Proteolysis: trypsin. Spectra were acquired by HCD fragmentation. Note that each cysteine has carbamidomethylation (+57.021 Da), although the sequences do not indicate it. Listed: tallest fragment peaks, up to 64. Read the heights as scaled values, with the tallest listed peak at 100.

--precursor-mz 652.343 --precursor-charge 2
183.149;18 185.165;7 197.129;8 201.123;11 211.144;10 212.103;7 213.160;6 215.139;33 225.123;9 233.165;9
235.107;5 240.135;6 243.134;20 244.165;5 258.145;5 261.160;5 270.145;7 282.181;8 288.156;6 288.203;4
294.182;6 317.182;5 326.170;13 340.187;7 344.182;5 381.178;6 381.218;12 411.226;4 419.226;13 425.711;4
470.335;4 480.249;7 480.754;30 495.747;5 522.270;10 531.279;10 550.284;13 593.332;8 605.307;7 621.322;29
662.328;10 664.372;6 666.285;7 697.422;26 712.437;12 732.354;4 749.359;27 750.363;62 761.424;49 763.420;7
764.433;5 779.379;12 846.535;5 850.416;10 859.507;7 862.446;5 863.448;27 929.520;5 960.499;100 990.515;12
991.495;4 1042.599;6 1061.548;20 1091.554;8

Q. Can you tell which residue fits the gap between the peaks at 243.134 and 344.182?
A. The spacing comes out at 101.048. That corresponds to threonine (T), residue mass 101.048.

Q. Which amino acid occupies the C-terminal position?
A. R = arginine.

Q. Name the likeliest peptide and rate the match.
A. ELTPLQ[Deamidated]AMMLR (prob. 0.99)

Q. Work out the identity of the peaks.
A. y8+ 960.499; y6+ 750.363; a2+ 215.139; y8++ 480.754; y5+ 621.322; y7+ 863.448; b2+ 243.134; y9+ 1061.548; internal-PL-CO 183.149; b3-H2O+ 326.170; y4+ 550.284; internal-PL 211.144; y9++ 531.279; y9-H2O++ 522.270; b2-H2O+ 225.123; internal-PLQ[Deamidated] 340.187; b3+ 344.182; y2+ 288.203; internal-PLQ[Deamidated]A 411.226

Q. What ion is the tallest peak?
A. m/z 960.499 is due to y8+, that is, the last 8 residues (PLQAMMLR), charge 1+.

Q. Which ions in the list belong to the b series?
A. b2 and b3.